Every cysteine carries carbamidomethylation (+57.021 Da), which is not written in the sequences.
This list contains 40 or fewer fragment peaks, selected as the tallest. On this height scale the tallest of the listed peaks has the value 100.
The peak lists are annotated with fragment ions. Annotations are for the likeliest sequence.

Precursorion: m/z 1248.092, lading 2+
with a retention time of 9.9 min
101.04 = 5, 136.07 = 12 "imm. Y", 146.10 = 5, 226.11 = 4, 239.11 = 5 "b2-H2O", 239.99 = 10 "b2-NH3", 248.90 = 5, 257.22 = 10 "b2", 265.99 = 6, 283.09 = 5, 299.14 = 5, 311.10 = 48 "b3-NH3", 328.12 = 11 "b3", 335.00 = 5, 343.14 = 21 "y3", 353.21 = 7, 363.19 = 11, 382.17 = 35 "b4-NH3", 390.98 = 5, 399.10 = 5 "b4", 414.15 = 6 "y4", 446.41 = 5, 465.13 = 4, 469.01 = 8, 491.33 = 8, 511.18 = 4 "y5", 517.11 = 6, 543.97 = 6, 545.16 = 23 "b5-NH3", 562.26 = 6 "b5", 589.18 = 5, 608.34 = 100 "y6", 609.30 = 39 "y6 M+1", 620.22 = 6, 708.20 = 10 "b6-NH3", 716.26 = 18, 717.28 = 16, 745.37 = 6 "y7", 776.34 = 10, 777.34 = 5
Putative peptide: QQAAYYAQTSPQGMPQHPPAPQV
Posterior probability: 0.90
Mods: none
Formula: C110H163N31O34S
Intensity explained: 69%
Cleavages seen: 9 of 22
Precursor neutral mass: 2494.169 Da
Residues the ladder does not order: Y6-Q16, P21-V23

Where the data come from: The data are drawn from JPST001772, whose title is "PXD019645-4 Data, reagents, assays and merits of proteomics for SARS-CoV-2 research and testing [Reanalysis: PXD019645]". The digesting enzyme was trypsin. The measurements were made on Orbitrap Fusion Lumos. The fragment scans are low resolution (about ±0.5 m/z).